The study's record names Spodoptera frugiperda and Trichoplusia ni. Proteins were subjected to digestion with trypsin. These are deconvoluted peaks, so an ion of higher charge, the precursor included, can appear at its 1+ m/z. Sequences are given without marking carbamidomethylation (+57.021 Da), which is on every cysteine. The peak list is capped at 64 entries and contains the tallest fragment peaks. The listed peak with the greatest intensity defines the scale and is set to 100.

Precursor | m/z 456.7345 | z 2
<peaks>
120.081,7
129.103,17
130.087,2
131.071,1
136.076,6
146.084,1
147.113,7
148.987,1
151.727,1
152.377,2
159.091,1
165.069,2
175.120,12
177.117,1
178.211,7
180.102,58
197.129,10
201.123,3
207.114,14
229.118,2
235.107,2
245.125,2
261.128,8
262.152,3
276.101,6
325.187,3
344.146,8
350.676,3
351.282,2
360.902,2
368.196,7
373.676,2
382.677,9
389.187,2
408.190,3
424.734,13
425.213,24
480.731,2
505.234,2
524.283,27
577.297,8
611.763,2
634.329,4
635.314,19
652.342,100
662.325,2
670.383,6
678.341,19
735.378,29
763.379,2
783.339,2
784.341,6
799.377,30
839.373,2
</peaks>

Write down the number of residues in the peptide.
It contains 7 residues.

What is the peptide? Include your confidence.
IM[Oxidation]QVYSR (prob. 99%)

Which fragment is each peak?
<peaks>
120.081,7 unassigned
129.103,17 unassigned
130.087,2 unassigned
131.071,1 unassigned
136.076,6 Imm-Y
146.084,1 unassigned
147.113,7 unassigned
148.987,1 unassigned
151.727,1 unassigned
152.377,2 unassigned
159.091,1 unassigned
165.069,2 unassigned
175.120,12 y1
177.117,1 unassigned
178.211,7 unassigned
180.102,58 unassigned
197.129,10 b2-CH4SO
201.123,3 unassigned
207.114,14 unassigned
229.118,2 unassigned
235.107,2 unassigned
245.125,2 y2-NH3
261.128,8 b2
262.152,3 y2
276.101,6 internal M[Oxidation]Q
325.187,3 b3-CH4SO
344.146,8 unassigned
350.676,3 unassigned
351.282,2 unassigned
360.902,2 unassigned
368.196,7 unassigned
373.676,2 unassigned
382.677,9 unassigned
389.187,2 b3
408.190,3 y3-NH3
424.734,13 prec-CH4SO^2
425.213,24 y3
480.731,2 unassigned
505.234,2 unassigned
524.283,27 y4
577.297,8 unassigned
611.763,2 unassigned
634.329,4 y5-H2O
635.314,19 y5-NH3
652.342,100 y5
662.325,2 unassigned
670.383,6 unassigned
678.341,19 unassigned
735.378,29 y6-CH4SO
763.379,2 unassigned
783.339,2 unassigned
784.341,6 unassigned
799.377,30 y6
839.373,2 unassigned
</peaks>

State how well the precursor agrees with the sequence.
Computed m/z 456.7340, giving +1.0 ppm error.

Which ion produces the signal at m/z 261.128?
At m/z 261.128: b2, corresponding to the first 2 residues (IM), charge 1+.

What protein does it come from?
Cyclin-Q (LOC118266317, A0A9R0EI75, Spodoptera frugiperda), residues 240 to 246; the same sequence is also encoded elsewhere (other genes: 2).

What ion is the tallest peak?
At m/z 652.342: y5, corresponding to the last 5 residues (QVYSR), charge 1+.